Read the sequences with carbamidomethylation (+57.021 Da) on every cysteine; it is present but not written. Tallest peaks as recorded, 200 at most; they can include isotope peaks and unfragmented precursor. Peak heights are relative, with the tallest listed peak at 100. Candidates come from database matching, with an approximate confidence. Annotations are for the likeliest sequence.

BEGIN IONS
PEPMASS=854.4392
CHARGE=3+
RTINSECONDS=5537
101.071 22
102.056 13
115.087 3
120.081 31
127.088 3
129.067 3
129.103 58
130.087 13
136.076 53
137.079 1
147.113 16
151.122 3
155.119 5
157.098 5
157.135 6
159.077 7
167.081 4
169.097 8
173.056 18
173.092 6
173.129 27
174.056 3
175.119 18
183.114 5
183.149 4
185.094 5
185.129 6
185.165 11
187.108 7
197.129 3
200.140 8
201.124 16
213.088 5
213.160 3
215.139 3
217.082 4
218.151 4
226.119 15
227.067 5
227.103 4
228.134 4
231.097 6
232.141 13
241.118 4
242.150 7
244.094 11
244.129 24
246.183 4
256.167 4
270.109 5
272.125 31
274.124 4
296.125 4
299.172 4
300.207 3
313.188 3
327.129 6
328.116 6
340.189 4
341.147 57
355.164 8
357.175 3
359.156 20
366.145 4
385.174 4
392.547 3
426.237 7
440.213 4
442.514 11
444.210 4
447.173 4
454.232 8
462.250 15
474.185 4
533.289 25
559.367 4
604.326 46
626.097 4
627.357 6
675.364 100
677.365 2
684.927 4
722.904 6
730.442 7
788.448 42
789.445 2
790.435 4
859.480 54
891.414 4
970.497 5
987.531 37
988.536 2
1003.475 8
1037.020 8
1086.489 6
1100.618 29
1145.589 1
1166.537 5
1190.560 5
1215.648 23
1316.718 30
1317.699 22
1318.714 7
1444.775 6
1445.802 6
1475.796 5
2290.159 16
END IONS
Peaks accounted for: 675.364: y7, 129.103: internal-GV-CO, 341.147: b4-H2O, 859.480: y9, 604.326: y6, 788.448: y8, 987.531: y10, 272.125: b3, 1316.718: y13, 1100.618: y11, 173.129: internal-SI-CO, 533.289: y5, 244.129: a3, 1215.648: y12, 101.071: imm(Q), 359.156: b4, 175.119: y1, 173.056: b2, 201.124: internal-SI, 2290.159: y22, 462.250: y4, 102.056: imm(E), 232.141: y2, 244.094: internal-QD, 1037.020: y20-NH3^2, 200.140: internal-AK, 169.097: internal-VS-H2O, 454.232: b5-H2O, 242.150: internal-IQ, 187.108: internal-VS, 173.092: internal-TA, 157.135: internal-AI-CO, 1444.775: y14, 185.129: internal-AI, 231.097: internal-TE, 722.904: y14^2, 183.114: internal-SI-H2O, 157.098: internal-GV, 213.088: internal-TE-H2O, 970.497: y10-NH3, 274.124: internal-AAM, 474.185: internal-QDTE, 447.173: internal-DTET, 444.210: internal-SIQD, 217.082: internal-DT, 256.167: internal-AIA, 313.188: internal-IQA, 357.175: internal-IQD, 988.536: y10 M+1, 789.445: y8 M+1, 1145.589: y22^2
Rank 1: DGVSIQDTETAKTDIQAIAAAMVGR
P(correct): 99%
Modifications: none | Monoisotopic mass: 2560.2803 Da | Mass error: +6.0 ppm | Share of listed intensity explained: 70% | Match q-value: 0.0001 | Observed mass: 2560.296 Da | Order not shown by the fragments: D1-G2, I5-A11, M22-V23

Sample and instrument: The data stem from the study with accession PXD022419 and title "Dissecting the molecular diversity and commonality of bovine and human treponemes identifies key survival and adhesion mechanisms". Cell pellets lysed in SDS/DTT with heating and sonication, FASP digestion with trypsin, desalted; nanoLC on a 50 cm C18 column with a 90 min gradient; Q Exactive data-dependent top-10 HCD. Recorded for this sample: organism: Treponema sp. T19; material: cell pellet. Peptides were generated by digestion with trypsin. The instrument was Q Exactive.